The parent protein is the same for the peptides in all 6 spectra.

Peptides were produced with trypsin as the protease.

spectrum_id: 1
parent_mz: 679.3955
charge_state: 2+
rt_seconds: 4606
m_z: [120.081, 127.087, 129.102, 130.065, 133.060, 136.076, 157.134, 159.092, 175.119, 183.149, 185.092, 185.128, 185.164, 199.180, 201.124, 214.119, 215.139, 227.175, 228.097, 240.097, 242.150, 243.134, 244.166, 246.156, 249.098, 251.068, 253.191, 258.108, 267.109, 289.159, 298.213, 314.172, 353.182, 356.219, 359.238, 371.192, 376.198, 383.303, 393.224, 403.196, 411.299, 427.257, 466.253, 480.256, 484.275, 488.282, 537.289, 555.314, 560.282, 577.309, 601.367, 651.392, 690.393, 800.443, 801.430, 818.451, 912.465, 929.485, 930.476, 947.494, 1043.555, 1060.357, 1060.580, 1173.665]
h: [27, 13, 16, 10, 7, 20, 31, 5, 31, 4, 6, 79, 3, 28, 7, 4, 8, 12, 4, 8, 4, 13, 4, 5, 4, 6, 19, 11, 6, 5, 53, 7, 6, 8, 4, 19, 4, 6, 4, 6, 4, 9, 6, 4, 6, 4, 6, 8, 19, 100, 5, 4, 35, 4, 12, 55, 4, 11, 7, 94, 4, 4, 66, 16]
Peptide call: LAIIEQLPSFAR
Confidence in the match: 99%
Peak assignments: y1+ at 175.12; y2+ at 246.16; y3+ at 393.22; y4+ at 480.26; y5+ at 577.31; y6+ at 690.39; y7+ at 818.45; y8+ at 947.49; y9+ at 1060.58; y10+ at 1173.67; b2+ at 185.13; b3+ at 298.21; b4+ at 411.30; y3-NH3+ at 376.20; y5-NH3+ at 560.28; y7-H2O+ at 800.44; y7-NH3+ at 801.43; y8-H2O+ at 929.49; y8-NH3+ at 930.48; y9-NH3+ at 1043.56; a2+ at 157.13; a4+ at 383.30; internal PS at 185.09; internal II-CO at 199.18; internal IE-CO at 215.14; internal II at 227.18; internal EQ-H2O at 240.10; internal QL at 242.15; internal IE at 243.13; internal EQ at 258.11; internal IEQ-H2O at 353.18; internal IIE at 356.22; internal IEQ at 371.19; internal PSFA at 403.20; internal AIIE at 427.26; internal IIEQ at 484.28; imm(F) at 120.08

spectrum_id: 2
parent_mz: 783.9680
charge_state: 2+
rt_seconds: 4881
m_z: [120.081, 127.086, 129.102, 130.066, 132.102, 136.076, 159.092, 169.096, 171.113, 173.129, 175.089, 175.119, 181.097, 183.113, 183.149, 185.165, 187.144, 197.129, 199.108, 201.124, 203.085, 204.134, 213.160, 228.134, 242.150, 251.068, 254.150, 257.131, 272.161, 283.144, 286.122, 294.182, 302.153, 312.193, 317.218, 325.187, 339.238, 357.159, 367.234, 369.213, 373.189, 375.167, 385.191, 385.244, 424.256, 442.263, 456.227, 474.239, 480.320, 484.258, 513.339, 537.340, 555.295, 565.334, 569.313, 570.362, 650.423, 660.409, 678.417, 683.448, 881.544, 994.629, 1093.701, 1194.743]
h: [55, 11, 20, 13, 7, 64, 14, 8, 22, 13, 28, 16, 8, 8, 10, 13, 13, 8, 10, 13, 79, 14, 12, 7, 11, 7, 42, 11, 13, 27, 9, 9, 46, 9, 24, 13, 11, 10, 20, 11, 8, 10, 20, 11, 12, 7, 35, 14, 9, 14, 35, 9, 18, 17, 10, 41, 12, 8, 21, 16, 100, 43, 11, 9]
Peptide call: MAVATVLPTLGPVLGK
Confidence in the match: 99%
Peak assignments: y2+ at 204.13; y3+ at 317.22; y5+ at 513.34; y6+ at 570.36; y7+ at 683.45; y9+ at 881.54; y10+ at 994.63; y11+ at 1093.70; y12+ at 1194.74; b2+ at 203.09; b3+ at 302.15; b4+ at 373.19; b5+ at 474.24; y1-H2O+ at 129.10; b5-H2O+ at 456.23; b6-H2O+ at 555.30; a2+ at 175.09; internal AV at 171.11; internal TV-CO at 173.13; internal PT-H2O at 181.10; internal TV-H2O at 183.11; internal VL-CO at 185.17; internal PV at 197.13; internal PT at 199.11; internal TV at 201.12; internal VL at 213.16; internal AVA at 242.15; internal GPV at 254.15; internal VAT at 272.16; internal LPT-H2O at 294.18; internal LPT at 312.19; internal LGPV at 367.23; internal PTLG at 369.21; internal ATVL at 385.24; internal PTLGPV at 565.33

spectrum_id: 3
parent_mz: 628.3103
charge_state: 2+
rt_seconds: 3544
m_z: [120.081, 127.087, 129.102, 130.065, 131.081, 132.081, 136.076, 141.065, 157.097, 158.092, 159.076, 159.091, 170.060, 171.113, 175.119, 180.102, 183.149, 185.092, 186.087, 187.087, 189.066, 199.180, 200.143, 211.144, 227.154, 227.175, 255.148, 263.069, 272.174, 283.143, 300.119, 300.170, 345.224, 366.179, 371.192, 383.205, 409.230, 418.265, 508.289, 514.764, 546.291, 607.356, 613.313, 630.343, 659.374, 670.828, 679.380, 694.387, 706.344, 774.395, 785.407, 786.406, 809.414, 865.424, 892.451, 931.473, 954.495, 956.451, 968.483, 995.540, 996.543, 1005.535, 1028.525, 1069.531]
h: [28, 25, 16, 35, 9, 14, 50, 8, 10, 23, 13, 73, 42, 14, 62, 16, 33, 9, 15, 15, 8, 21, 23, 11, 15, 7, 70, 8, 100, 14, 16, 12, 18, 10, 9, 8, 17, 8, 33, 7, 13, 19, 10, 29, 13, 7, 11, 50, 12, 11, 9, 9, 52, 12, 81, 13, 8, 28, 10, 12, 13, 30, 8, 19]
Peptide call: WLM(+15.99)DSVYAVR
Confidence in the match: 99%
Peak assignments: y1+ at 175.12; y3+ at 345.22; y4+ at 508.29; y5+ at 607.36; y6+ at 694.39; y7+ at 809.41; y8+ at 956.45; y9+ at 1069.53; b2+ at 300.17; y1-NH3+ at 158.09; y8-CH4SO+ at 892.45; y9-CH4SO+ at 1005.54; b3-CH4SO+ at 383.21; a2+ at 272.17; imm(Y) at 136.08; imm(W) at 159.09

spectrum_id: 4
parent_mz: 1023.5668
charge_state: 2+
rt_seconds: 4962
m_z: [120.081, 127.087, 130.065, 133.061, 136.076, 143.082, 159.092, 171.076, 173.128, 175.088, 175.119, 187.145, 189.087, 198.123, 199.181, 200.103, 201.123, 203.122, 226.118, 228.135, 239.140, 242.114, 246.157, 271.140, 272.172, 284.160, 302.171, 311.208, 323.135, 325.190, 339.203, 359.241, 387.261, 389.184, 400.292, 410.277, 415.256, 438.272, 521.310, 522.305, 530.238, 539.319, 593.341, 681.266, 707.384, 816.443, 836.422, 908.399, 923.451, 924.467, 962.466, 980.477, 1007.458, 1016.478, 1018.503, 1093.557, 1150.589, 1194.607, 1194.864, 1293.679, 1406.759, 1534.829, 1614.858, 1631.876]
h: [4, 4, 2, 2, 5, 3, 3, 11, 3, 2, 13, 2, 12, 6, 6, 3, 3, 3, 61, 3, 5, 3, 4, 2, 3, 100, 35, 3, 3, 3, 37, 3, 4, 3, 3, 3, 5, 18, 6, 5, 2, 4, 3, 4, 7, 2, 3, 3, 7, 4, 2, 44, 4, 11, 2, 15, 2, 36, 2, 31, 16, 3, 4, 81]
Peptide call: STLIPQIVTLGSENAYLAR
Confidence in the match: 99%
Peak assignments: y1+ at 175.12; y2+ at 246.16; y3+ at 359.24; y4+ at 522.31; y5+ at 593.34; y6+ at 707.38; y7+ at 836.42; y8+ at 923.45; y9+ at 980.48; y10+ at 1093.56; y11+ at 1194.61; y12+ at 1293.68; y13+ at 1406.76; y14+ at 1534.83; y15+ at 1631.88; y15++ at 816.44; b2+ at 189.09; b3+ at 302.17; b4+ at 415.26; y9-H2O+ at 962.47; y15-NH3+ at 1614.86; b2-H2O+ at 171.08; b3-H2O+ at 284.16; a4+ at 387.26; internal VT-CO at 173.13; internal PQ-CO at 198.12; internal VT at 201.12; internal PQ at 226.12; internal IPQ at 339.20; internal PQIV at 438.27; internal PQIVT at 539.32; imm(Y) at 136.08

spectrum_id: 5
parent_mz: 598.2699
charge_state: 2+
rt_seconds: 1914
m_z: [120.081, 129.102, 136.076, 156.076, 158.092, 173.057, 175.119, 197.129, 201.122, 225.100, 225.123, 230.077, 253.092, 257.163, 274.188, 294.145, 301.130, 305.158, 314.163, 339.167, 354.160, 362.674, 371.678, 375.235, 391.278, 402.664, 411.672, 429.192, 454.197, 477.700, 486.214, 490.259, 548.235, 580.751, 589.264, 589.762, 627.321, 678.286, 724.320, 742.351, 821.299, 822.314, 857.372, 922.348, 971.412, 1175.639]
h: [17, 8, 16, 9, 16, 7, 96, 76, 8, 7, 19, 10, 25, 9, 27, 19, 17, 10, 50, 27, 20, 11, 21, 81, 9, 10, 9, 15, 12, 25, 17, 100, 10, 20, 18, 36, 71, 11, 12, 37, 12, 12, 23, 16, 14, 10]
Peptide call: (-17.03)-QLNDDHDTVR
Confidence in the match: 99%
Peak assignments: y1+ at 175.12; y2+ at 274.19; y3+ at 375.24; y4+ at 490.26; y5+ at 627.32; y5++ at 314.16; y6+ at 742.35; y6++ at 371.68; y7+ at 857.37; y7++ at 429.19; y8+ at 971.41; y8++ at 486.21; b2+ at 225.12; b3+ at 339.17; b4+ at 454.20; b7+ at 821.30; b8+ at 922.35; y1-NH3+ at 158.09; y2-NH3+ at 257.16; y5-H2O++ at 305.16; y6-H2O++ at 362.67; y8-NH3++ at 477.70; a2+ at 197.13; precursor-H2O++ at 589.26; precursor-NH3++ at 589.76; internal TV at 201.12; internal DH-CO at 225.10; internal ND at 230.08; internal DH at 253.09

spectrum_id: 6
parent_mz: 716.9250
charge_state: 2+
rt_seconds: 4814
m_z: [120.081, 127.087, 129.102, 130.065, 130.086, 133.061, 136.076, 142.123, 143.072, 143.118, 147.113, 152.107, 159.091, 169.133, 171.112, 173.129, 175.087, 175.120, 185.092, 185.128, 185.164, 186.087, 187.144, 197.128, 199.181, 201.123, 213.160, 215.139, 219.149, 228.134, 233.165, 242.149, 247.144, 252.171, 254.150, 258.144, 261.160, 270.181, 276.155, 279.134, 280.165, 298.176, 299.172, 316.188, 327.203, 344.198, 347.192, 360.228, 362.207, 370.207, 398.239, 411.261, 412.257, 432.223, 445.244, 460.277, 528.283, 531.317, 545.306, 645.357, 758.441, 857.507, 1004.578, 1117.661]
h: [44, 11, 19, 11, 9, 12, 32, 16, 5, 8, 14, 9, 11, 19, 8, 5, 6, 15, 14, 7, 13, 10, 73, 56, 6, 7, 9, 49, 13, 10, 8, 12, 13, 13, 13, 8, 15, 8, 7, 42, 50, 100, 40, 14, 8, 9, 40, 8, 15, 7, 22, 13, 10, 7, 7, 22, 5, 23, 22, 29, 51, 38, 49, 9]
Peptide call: LTTLFVINAIAEK
Confidence in the match: 99%
Peak assignments: y1+ at 147.11; y2+ at 276.16; y3+ at 347.19; y4+ at 460.28; y5+ at 531.32; y6+ at 645.36; y7+ at 758.44; y8+ at 857.51; y9+ at 1004.58; y10+ at 1117.66; b2+ at 215.14; b3+ at 316.19; y1-H2O+ at 129.10; y1-NH3+ at 130.09; y2-H2O+ at 258.14; b2-H2O+ at 197.13; b3-H2O+ at 298.18; b4-H2O+ at 411.26; a2+ at 187.14; internal AI at 185.13; internal VI-CO at 185.16; internal NA at 186.09; internal VI at 213.16; internal FV-CO at 219.15; internal IN at 228.13; internal LF-CO at 233.17; internal FV at 247.14; internal LF at 261.16; internal INA at 299.17; internal VIN at 327.20; internal TLF-H2O at 344.20; internal LFV at 360.23; internal TLF at 362.21; internal NAIA at 370.21; internal VINA at 398.24; internal INAI at 412.26; imm(F) at 120.08

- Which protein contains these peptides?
  Uncharacterized protein (PTSG_06936, F2UF84, Salpingoeca rosetta).

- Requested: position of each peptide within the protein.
  QLNDDHDTVR (207-216), MAVATVLPTLGPVLGK (338-353), LAIIEQLPSFAR (416-427), WLMDSVYAVR (445-454), STLIPQIVTLGSENAYLAR (475-493), LTTLFVINAIAEK (494-506).

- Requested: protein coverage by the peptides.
  They cover 14% of the protein, 80 of its 581 residues.